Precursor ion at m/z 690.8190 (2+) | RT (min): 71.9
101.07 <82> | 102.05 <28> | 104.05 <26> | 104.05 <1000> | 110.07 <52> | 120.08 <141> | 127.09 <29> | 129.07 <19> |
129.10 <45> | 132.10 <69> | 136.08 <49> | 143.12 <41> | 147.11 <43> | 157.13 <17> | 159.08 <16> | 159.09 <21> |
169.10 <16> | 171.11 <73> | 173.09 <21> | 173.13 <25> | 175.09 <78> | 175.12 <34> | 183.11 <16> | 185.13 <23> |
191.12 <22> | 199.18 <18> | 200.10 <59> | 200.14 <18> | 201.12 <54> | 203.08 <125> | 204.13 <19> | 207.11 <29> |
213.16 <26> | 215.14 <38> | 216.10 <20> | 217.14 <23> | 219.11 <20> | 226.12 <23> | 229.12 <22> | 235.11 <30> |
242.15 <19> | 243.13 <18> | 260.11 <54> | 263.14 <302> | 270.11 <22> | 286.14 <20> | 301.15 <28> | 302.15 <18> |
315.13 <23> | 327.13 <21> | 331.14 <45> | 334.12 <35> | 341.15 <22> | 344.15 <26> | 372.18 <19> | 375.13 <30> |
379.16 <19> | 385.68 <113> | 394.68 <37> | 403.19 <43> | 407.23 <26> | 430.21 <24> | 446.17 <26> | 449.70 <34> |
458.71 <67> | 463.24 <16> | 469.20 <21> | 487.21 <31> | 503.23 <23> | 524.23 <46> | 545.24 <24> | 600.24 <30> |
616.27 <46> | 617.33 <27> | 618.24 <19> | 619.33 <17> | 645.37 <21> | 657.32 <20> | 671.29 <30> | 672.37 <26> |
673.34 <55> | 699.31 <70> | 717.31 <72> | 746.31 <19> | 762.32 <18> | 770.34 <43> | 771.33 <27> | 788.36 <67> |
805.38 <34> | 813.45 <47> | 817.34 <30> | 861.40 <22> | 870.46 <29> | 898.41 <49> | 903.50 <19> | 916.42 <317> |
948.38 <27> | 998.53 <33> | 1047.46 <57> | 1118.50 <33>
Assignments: y1 at 132.10; y2 at 263.14; b2 at 171.11; b3 at 302.15; b4 at 430.21; b5 at 545.24; b6 at 616.27; b7 at 717.31; b8 at 788.36; b9 at 916.42; b10 at 1047.46; b11 at 1118.50; b7-H2O at 699.31; b8-H2O at 770.34; b8-NH3 at 771.33; b9-H2O at 898.41; a2 at 143.12; int AT at 173.09; int AM-CO at 175.09; int AQ at 200.10; int AM at 203.08; int MQ at 260.11; int TAQ at 301.15; int QDA at 315.13; int AMQ at 331.14; int MAM at 334.12; int ATAQ at 372.18; int MQD at 375.13; int AMQD at 446.17; Imm-Q at 101.07; Imm-M at 104.05
Top candidate: VAMQDATAQMAML 99%
Mods: none | Molecular formula: C56H97N15O19S3 | Precursor error: -0.9 ppm | Specificity: one end was not made by the enzyme | Residues the ladder does not order: V1-A2

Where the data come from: The biological material was derived from Bos taurus. Recorded for this sample: strain: German Holstein; material: kidney cortex and medulla; medium: total mixed ration, 15% crude protein. The peptides result from digestion with trypsin. Data were collected on Q Exactive HF.